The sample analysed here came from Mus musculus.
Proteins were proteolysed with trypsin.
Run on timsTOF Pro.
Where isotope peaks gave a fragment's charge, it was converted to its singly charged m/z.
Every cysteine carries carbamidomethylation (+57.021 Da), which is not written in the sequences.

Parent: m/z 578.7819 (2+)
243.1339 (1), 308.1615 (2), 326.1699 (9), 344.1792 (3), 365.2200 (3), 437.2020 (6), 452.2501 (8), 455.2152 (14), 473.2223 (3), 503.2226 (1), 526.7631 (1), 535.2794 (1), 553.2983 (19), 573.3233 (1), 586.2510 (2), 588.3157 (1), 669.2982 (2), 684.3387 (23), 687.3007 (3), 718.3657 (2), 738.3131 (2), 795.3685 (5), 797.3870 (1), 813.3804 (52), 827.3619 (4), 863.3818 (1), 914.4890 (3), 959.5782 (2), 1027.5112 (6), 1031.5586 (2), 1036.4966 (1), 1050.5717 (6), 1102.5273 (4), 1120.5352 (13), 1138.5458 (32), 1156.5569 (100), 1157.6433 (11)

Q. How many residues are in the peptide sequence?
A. It contains 9 residues.

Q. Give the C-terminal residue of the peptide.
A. Lysine, K.

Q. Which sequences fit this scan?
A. EK(+86.04)EMTSAFK
Estimated confidence: 90%

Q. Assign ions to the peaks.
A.
326.1699,b2-H2O
344.1792,b2
365.2200,y3
452.2501,y4
455.2152,b3-H2O
473.2223,b3
553.2983,y5
586.2510,b4-H2O
684.3387,y6
687.3007,b5-H2O
795.3685,y7-H2O
813.3804,y7
863.3818,b7
1027.5112,y8
1156.5569,precursor

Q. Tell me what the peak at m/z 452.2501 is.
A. m/z 452.2501 is labelled y4, which refers to the last 4 residues (SAFK), charge 1+.

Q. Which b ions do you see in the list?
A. b2, b3 and b7.